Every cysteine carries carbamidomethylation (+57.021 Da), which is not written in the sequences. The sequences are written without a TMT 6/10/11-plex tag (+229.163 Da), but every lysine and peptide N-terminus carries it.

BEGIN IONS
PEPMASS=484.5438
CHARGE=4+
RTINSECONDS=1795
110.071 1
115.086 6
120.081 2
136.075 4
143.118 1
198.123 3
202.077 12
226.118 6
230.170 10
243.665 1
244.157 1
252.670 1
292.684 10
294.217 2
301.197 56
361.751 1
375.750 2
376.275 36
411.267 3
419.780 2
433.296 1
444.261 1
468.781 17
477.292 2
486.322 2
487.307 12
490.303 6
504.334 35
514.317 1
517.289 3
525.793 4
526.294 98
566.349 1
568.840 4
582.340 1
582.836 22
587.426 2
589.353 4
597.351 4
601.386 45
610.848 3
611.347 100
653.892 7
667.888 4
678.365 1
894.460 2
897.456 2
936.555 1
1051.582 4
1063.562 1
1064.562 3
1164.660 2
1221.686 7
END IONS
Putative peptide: KYADDLGIPQK
Certainty: very strong, 99%
Calculated mass: 1934.1445 Da; Mass error: +0.8 ppm; Intensity explained: 87%; Backbone bonds with an ion: 10 of 10; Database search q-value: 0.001; Measured neutral mass: 1934.146 Da; Order not fixed by the main ion series: none
Assigned peaks: imm. Y (136.08) | int(PQ-CO) (198.12) | int(PQ) (226.12) | tag ion (230.17) | y2-NH3^2+ (244.16) | y2^2+ (252.67) | y3-NH3^2+ (292.68) | b1^2+ (294.22) | y3^2+ (301.20) | b2^2+ (375.75) | y1 (376.28) | b3^2+ (411.27) | b4^2+ (468.78) | y2-H2O (486.32) | y2-NH3 (487.31) | y2 (504.33) | b5-H2O^2+ (517.29) | b5^2+ (526.29) | b6^2+ (582.84) | b1 (587.43) | y3 (601.39) | b7^2+ (611.35) | b8^2+ (667.89) | b4 (936.56) | b5 (1051.58) | b6 (1164.66) | b7 (1221.69)

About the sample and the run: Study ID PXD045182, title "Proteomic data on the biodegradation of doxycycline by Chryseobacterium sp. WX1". Sample organism: Chryseobacterium sp. P567. Recorded for this sample: strain: WX1; material: cells; time: 24 h; medium: doxycycline degradation medium. Digestion protease: trypsin. Note that the data were acquired on Orbitrap Exploris 480 with HCD fragmentation.